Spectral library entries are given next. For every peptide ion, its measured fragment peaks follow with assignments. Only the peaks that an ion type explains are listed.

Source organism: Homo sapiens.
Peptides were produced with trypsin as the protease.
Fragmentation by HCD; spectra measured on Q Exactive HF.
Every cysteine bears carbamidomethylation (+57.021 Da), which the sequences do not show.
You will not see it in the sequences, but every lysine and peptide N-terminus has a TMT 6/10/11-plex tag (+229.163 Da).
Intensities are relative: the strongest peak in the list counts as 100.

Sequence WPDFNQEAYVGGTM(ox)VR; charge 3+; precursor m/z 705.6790
-----
120.081|66 [immonium F]
136.076|59 [immonium Y]
175.119|22 [y1+]
213.087|9 [internal PD]
230.170|64 [whole tag]
262.119|9 [internal FN]
388.254|13 [a1+]
416.249|56 [b1+]
515.294|10 [y5-CH4SO+]
572.315|69 [y6-CH4SO+]
628.330|100 [b3+]
636.314|23 [y6+]
671.384|38 [y7-CH4SO+]
735.382|11 [y7+]
747.399|14 [a4+]
775.398|31 [b4+]
834.447|29 [y8-CH4SO+]
889.441|24 [b5+]
905.484|22 [y9-CH4SO+]
1017.499|8 [b6+]
-----
ID confidence: 99%

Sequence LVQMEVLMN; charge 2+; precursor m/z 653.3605
-----
133.061|27 [y1+]
185.165|2 [internal VL-CO]
213.159|2 [internal VL]
217.137|9 [internal LM-CO]
228.134|1 [internal VQ]
230.170|13 [whole tag]
243.079|1 [internal ME-H2O]
245.132|3 [internal LM]
247.075|4 [y2-NH3+]
261.090|5 [internal ME]
264.101|8 [y2+]
315.258|5 [a1+]
343.252|14 [b1+]
414.326|2 [a2+]
442.322|24 [b2+]
542.387|4 [a3+]
570.383|54 [b3+]
673.429|7 [a4+]
684.397|1 [b4-NH3+]
701.423|39 [b4+]
802.471|21 [a5+]
813.439|1 [b5-NH3+]
830.466|100 [b5+]
901.540|8 [a6+]
929.534|22 [b6+]
1042.619|2 [b7+]
-----
ID confidence: 99%

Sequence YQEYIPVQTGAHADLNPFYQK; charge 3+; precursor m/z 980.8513
-----
110.072|83 [immonium H]
120.081|6 [immonium F]
136.076|20 [immonium Y]
169.134|17 [internal PV-CO]
181.108|10 [internal AH-CO]
197.129|8 [internal PV]
209.103|15 [internal AH]
212.103|6 [internal NP]
230.170|71 [whole tag]
245.128|8 [internal PF]
324.130|12 [internal HAD]
325.187|17 [internal PVQ]
365.238|9 [a1+]
376.276|35 [y1+]
393.234|16 [b1+]
487.308|7 [y2-NH3+]
504.334|23 [y2+]
521.293|17 [b2+]
622.340|13 [a3+]
650.335|66 [b3+]
667.398|29 [y3+]
785.403|21 [a4+]
813.398|100 [b4+]
814.465|9 [y4+]
898.488|17 [a5+]
911.519|49 [y5+]
926.482|93 [b5+]
1025.562|11 [y6+]
1122.604|15 [b7+]
1479.769|7 [b11+]
1480.774|7 [b11+ isotope]
-----
ID confidence: 99%